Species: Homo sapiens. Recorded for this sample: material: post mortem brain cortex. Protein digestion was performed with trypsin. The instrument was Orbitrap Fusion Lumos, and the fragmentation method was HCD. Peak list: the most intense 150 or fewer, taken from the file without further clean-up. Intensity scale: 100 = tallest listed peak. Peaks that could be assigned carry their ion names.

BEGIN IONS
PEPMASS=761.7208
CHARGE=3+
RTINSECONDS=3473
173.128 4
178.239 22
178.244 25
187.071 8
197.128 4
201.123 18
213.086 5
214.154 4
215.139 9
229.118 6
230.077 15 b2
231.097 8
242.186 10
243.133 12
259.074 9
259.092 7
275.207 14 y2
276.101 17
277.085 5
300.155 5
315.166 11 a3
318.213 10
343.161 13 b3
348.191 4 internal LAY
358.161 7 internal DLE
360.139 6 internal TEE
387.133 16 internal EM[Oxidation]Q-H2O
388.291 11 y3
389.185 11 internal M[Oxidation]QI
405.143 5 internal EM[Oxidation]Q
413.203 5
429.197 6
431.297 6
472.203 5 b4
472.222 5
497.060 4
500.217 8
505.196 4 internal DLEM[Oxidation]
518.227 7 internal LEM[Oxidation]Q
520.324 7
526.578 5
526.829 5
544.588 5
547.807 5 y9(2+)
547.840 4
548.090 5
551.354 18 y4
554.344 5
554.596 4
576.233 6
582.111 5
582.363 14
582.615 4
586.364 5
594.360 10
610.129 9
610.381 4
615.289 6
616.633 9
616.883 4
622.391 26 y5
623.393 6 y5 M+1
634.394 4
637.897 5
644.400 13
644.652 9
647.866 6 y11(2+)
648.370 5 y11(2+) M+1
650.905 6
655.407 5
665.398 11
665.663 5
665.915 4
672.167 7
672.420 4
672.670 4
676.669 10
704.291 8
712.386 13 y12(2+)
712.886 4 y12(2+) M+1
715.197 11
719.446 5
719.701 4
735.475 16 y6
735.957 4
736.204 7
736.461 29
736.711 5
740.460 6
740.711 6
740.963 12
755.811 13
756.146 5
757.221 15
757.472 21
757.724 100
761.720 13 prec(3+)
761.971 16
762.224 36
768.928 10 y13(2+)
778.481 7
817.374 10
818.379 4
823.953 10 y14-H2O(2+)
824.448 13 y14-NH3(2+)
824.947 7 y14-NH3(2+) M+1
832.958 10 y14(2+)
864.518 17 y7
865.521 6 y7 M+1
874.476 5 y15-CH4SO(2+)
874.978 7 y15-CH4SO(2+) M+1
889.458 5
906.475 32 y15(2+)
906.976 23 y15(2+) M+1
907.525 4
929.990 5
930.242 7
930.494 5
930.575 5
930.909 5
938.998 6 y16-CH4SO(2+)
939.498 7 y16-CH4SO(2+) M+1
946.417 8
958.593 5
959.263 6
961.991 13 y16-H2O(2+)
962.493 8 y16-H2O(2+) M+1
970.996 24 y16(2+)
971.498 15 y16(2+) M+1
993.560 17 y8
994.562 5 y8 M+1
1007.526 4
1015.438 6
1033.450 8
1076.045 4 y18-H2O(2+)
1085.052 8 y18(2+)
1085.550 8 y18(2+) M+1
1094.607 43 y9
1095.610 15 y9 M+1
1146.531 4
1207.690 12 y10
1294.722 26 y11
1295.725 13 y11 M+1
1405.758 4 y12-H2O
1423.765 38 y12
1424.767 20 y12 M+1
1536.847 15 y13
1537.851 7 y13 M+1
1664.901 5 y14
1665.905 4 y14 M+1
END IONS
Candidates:
1) [Carbamyl]-ADLEM[Oxidation]QIESLTEELAYLKK	0.85
Calculated monoisotopic mass: 2282.1352 Da | Precursor mass error: +2.4 ppm | Bonds covered: 17 of 18 | Order taken from the database: none